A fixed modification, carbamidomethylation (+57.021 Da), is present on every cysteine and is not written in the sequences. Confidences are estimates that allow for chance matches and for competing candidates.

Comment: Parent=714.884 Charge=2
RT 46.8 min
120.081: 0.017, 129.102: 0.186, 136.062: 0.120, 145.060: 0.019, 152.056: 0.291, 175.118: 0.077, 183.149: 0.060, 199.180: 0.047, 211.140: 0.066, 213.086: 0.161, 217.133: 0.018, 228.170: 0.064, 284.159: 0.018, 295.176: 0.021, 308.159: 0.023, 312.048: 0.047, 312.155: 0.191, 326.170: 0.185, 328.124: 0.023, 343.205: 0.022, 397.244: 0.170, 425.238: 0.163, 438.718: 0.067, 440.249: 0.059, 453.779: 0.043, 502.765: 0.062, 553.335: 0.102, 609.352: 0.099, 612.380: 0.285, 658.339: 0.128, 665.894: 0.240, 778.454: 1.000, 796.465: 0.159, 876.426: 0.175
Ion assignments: y7-H3PO4 778.454, y5 612.380, parent-H3PO4 2+ 665.894, internal PDV 312.155, b3 326.170, y7 876.426, a4 397.244, b4 425.238, internal PD 213.086, y11 2+ 658.339, b5 553.335, y11-H3PO4 2+ 609.352, y1 175.118, y7 2+ 438.718, b2 211.140, internal VK 228.170, y8 2+ 502.765, a2 183.149, internal PDVK 440.249, y8-H3PO4 2+ 453.779, b3-H2O 308.159
Candidates, best first: {"LPDVKPS(+79.97)PINLR": 0.99}
Formula: C61H106N17O20P
Monoisotopic mass: 1427.7538 Da
Explained intensity: 78%
Bond coverage: 7 of 11
Neutral mass: 1427.753 Da

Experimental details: Source species: Homo sapiens. Digestion was done with trypsin. Spectra from Q Exactive Plus.